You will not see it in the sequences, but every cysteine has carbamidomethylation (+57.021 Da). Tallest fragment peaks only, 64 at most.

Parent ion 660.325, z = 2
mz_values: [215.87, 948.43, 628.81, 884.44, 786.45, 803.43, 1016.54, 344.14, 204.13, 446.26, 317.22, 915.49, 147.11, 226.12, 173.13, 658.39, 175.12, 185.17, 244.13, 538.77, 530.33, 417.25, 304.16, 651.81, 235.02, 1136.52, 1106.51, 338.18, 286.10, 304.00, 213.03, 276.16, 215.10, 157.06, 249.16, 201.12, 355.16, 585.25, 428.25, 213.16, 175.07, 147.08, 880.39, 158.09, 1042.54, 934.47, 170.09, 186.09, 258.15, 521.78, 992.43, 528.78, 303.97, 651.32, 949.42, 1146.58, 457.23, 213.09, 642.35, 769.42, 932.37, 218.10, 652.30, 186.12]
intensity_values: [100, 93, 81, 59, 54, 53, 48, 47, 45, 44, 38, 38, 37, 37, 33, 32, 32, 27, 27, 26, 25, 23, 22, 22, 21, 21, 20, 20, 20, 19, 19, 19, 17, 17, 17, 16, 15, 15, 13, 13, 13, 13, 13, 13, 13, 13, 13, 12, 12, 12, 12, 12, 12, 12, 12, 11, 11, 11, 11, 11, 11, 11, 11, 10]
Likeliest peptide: SSETEQQLLER, 99%
Modified residues: none | Chemical formula: C53H90N16O23 | Calculated monoisotopic mass: 1318.6365 Da | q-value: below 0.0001 | Protein's organism: Bos taurus | Order taken from the database: none
Peak annotations: 175.12 y1 | 304.16 y2 | 417.25 y3 | 530.33 y4 | 658.39 y5 | 786.45 y6 | 915.49 y7 | 1016.54 y8 | 175.07 b2 | 158.09 y1-NH3 | 769.42 y6-NH3 | 157.06 b2-H2O | 286.10 b3-H2O | 147.08 a2 | 651.32 prec-H2O(2+)

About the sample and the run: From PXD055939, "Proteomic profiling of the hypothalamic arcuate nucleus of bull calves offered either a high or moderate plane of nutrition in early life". Organism(s): Bos taurus. Experimental condition: material: hypothalamic arcuate nucleus. Digestion of the proteins employed trypsin. Instrument and fragmentation method: Q Exactive HF, HCD.